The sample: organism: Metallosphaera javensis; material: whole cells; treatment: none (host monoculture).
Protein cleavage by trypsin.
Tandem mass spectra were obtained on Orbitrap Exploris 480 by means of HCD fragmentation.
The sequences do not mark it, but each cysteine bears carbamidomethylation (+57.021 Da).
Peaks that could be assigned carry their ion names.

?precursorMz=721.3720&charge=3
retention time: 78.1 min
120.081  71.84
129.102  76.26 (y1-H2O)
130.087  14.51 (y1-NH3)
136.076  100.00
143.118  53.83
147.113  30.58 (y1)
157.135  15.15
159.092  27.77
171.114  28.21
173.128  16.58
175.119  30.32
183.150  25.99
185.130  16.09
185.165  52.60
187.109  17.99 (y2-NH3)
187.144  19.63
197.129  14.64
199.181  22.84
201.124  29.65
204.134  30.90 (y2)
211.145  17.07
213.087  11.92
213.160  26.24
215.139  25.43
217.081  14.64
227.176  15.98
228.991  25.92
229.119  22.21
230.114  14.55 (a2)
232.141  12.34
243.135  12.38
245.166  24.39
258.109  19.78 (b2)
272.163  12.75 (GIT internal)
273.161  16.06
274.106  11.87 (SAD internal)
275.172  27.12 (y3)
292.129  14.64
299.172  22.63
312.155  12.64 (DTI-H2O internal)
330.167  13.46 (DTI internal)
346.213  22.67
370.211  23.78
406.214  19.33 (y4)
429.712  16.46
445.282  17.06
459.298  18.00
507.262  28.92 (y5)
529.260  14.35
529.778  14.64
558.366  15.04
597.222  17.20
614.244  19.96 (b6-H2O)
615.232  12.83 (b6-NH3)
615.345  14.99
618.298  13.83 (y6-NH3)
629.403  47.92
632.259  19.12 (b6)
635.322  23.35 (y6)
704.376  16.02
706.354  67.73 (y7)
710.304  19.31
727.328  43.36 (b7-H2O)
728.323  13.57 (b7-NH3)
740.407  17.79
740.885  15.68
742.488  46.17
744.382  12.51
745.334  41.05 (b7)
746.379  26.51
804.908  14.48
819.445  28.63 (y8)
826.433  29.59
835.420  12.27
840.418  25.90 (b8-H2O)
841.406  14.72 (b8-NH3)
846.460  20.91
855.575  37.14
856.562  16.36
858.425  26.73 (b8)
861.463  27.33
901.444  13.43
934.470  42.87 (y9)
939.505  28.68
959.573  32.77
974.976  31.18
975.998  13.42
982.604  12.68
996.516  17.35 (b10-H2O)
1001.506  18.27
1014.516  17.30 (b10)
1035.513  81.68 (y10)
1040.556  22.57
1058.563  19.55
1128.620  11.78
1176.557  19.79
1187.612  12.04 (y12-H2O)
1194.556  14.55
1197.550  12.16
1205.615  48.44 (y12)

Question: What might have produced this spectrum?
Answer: QESADTILVGITDIAQTMAGK, probability 99%

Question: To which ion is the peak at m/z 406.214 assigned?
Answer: m/z 406.214 corresponds to y4, i.e. the last 4 residues (MAGK), charge 1+.

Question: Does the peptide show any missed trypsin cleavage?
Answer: Zero.